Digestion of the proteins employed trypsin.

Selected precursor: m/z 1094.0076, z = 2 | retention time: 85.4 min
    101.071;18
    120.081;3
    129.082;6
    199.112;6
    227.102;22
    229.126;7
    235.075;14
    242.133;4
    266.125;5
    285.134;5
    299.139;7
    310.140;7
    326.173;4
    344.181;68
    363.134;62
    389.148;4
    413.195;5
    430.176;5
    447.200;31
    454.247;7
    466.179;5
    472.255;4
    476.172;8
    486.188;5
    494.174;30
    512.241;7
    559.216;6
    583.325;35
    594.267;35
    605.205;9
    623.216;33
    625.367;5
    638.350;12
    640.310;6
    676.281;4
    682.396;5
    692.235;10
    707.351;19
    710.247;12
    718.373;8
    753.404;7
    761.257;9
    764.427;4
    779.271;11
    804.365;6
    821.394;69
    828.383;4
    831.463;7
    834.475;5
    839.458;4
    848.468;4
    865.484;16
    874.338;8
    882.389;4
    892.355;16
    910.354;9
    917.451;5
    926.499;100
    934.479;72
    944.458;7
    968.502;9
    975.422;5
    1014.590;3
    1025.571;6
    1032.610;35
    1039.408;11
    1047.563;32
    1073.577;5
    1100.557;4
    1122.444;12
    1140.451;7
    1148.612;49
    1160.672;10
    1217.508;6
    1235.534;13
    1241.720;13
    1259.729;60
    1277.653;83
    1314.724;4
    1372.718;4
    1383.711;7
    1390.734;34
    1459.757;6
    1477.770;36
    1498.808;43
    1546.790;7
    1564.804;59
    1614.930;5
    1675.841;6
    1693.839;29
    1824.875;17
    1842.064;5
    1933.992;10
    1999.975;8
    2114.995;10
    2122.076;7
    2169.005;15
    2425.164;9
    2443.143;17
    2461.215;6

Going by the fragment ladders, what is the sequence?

Neutral mass 2186.001 Da (precursor m/z 1094.0076, 2+).

The y series is read from the C-terminus and starts from water plus a proton (19.018):
y2 310.140: +291.122 = maybe Q + Y; order not shown
y3 447.200: +137.060 = H
y4 594.267: +147.067 = F
y5 707.351: +113.084 = L/I
y6 821.394: +114.043 = N
y7 934.479: +113.085 = L/I
y8 1047.563: +113.084 = L/I
y9 1148.612: +101.049 = T
y10 1277.653: +129.041 = E
y11 1390.734: +113.081 = L/I
y12 1477.770: +87.036 = S
y13 1564.804: +87.034 = S
y14 1693.839: +129.035 = E
y15 1824.875: +131.036 = M
MH+ minus the last y ion: 362.13 = a gap (residues unknown)

b ladder (N-terminus first), start = proton (1.007):
b2 235.075: +234.068 = maybe C + M, or M(+15.99) + S; order not shown
b3 363.134: +128.059 = Q
b4 494.174: +131.040 = M
b5 623.216: +129.042 = E
b6 710.247: +87.031 = S
b(n) 1039.408: +329.161 = a gap (residues unknown)
b(n) 1140.451: +101.043 = T

The steps fix [234.068 Da]QMESSLETLLNLFH[291.122 Da], where a mass stands for residues that they leave open. Each L may be isoleucine.

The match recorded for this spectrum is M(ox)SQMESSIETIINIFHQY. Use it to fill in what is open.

Gap 234.068 -> M(ox)S (234.067)
Gap 291.122 -> QY (291.122)
The whole peptide comes to 2186.002 Da, against 2186.001 measured.

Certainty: high
Peak identities: y2 +QY 310.140, y3 +H 447.200, y4 +F 594.267, y5 +I 707.351, y6 +N 821.394, y7 +I 934.479, y8 +I 1047.563, y9 +T 1148.612, y10 +E 1277.653, y11 +I 1390.734, y12 +S 1477.770, y13 +S 1564.804, y14 +E 1693.839, y15 +M 1824.875, b2 +M(ox)S 235.075, b3 +Q 363.134, b4 +M 494.174, b5 +E 623.216, b6 +S 710.247, b9 +SIE 1039.408, b10 +T 1140.451, y3-NH3 430.176, y6-NH3 804.365, y7-NH3 917.451, y11-H2O 1372.718, y12-H2O 1459.757, y13-H2O 1546.790, y14-H2O 1675.841, b5-CH4SO 559.216, b5-H2O 605.205, b6-H2O 692.235, b7-H2O 779.271, b8-H2O 892.355, b10-H2O 1122.444, b11-H2O 1235.534, a4 466.179, internal HQ 266.125, internal FH 285.134, internal IET-H2O 326.173, internal IET 344.181, internal QME 389.148, internal FHQ 413.195, Imm-Q 101.071, Imm-F 120.081